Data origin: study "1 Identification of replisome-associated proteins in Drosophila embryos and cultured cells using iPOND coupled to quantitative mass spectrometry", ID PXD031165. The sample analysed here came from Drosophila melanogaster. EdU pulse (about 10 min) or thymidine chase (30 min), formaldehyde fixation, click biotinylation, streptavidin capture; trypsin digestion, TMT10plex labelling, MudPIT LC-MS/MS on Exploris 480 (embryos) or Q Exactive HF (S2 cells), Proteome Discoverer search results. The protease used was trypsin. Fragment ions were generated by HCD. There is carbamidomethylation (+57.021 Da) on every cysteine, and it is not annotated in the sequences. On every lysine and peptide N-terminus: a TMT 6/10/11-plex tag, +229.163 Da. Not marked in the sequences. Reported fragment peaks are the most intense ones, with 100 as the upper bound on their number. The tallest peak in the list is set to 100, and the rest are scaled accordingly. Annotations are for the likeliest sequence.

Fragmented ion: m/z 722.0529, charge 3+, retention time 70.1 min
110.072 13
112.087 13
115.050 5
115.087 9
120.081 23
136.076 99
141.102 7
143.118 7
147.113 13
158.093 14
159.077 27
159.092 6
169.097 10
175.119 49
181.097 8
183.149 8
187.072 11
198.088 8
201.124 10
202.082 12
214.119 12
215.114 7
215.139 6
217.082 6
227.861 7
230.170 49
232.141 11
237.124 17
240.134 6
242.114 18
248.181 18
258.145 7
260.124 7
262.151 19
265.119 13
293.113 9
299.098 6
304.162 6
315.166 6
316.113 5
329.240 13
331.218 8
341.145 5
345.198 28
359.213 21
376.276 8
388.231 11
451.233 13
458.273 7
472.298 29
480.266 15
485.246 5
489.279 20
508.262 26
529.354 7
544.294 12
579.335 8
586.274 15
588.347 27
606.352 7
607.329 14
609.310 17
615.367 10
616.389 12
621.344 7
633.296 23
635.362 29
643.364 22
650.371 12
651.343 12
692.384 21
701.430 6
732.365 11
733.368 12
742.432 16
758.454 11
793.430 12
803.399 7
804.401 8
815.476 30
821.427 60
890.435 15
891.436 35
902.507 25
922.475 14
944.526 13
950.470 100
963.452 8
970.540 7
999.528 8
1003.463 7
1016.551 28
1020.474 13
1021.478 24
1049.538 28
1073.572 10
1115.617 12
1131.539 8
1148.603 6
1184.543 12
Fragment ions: 950.470 -> b(6); 136.076 -> Y immonium; 821.427 -> b(5); 230.170 -> cleaved tag; 175.119 -> y(1); 815.476 -> y(9); 472.298 -> b(2); 635.362 -> b(3); 1049.538 -> b(7); 1016.551 -> y(11); 588.347 -> y(6); 159.077 -> internal TG; 902.507 -> y(10); 359.213 -> b(1); 692.384 -> b(4); 489.279 -> y(5); 158.093 -> y(1)-NH3; 922.475 -> a(6); 112.087 -> R-NH3 immonium; 1115.617 -> y(12); 202.082 -> internal NS; 214.119 -> internal VN; 793.430 -> a(5); 232.141 -> y(2); 187.072 -> internal GE; 758.454 -> y(8); 388.231 -> y(4); 201.124 -> internal VT; 331.218 -> a(1); 999.528 -> y(11)-NH3; 258.145 -> internal VTG; 215.114 -> y(2)-NH3; 315.166 -> internal SGGI; 701.430 -> y(7); 240.134 -> internal VTG-H2O; 1148.603 -> b(8); 316.113 -> internal GEE; 115.050 -> internal GG
Best match: ELYGEEVVNSGGIVTGVGR 99%
Molecular formula: C91[13C]4H155N24[15N]O32 | Backbone bonds with an ion: 17 of 18 | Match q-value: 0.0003 | Protein: Probable methylcrotonoyl-CoA carboxylase beta chain, mitochondrial (Mccc2, Q9V9A7) | Residues: 106-124 | Termini: one end was not made by the enzyme | Order taken from the database: G16-V17